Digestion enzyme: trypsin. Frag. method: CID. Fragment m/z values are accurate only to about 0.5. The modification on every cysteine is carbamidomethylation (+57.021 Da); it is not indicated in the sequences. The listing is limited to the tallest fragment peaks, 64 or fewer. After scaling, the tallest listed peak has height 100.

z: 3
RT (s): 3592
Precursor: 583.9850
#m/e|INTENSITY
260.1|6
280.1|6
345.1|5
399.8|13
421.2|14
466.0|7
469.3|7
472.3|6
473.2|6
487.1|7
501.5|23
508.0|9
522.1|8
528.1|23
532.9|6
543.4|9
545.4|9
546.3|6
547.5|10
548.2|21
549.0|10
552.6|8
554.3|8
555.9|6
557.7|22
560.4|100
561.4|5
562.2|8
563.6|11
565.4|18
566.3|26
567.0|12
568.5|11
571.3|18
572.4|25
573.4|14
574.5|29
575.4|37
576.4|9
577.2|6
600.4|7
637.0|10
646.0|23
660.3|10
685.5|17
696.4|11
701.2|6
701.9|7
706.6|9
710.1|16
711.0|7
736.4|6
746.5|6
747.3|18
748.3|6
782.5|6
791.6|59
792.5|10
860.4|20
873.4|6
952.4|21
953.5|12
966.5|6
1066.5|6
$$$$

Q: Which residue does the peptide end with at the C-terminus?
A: The residue is lysine (K).

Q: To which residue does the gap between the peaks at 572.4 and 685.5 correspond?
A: Gap 113.1: leucine or isoleucine (L/I), residue mass 113.1.

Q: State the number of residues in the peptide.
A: It has 15 residues.

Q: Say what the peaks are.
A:
  345.1 y(3)+ +PTK
  473.2 y(4)+ +K
  572.4 y(5)+ +V
  685.5 y(6)+ +L
  399.8 y(7)++ +I
  508.0 y(9)++ +TD
  646.0 y(11)++ +EF
  710.1 y(12)++ +Q
  791.6 y(13)++ +Y
  560.4 y(14)+++ +P
  736.4 b(6)+
  952.4 b(8)+ +TD
  782.5 y(13)-H2O++
  571.3 b(5)-H2O+
  953.5 b(8)+ iso1

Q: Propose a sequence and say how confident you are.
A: APYQEFTDILVKPTK [very strong, 99%]

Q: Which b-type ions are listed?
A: b6 and b8.

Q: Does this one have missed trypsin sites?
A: None.